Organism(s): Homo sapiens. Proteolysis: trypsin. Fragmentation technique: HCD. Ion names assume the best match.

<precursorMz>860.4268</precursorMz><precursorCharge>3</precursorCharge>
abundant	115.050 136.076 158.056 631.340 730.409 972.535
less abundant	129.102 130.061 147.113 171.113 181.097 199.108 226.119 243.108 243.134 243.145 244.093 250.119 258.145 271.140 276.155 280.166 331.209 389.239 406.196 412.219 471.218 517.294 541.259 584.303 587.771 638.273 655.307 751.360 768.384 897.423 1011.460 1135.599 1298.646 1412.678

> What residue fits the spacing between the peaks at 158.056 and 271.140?
gap=113.084; residue=leucine or isoleucine (L/I); residue mass=113.084

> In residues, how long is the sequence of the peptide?
Peptide length = 21 residues.

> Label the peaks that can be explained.
y1-H2O+ 129.102
a1+ 130.061
imm(Y) 136.076
y1+ 147.113
b1+ 158.056
PT-CO internal 171.113
PT-H2O internal 181.097
PT internal 199.108
NQ internal 243.108
LE internal 243.134
a2+ 243.145
NE internal 244.093
y2-H2O+ 258.145
b2+ 271.140
y2+ 276.155
y3+ 389.239
YLE internal 406.196
PTVN internal 412.219
NENL internal 471.218
y4+ 517.294
PTVNE internal 541.259
y5+ 631.340
PTVNEN internal 655.307
y6+ 730.409
y8+ 972.535
y9+ 1135.599

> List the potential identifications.
[Carbamyl]-NIPTVNENLENYYLEVNQLEK (prob. 99%)

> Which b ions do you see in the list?
b1 and b2.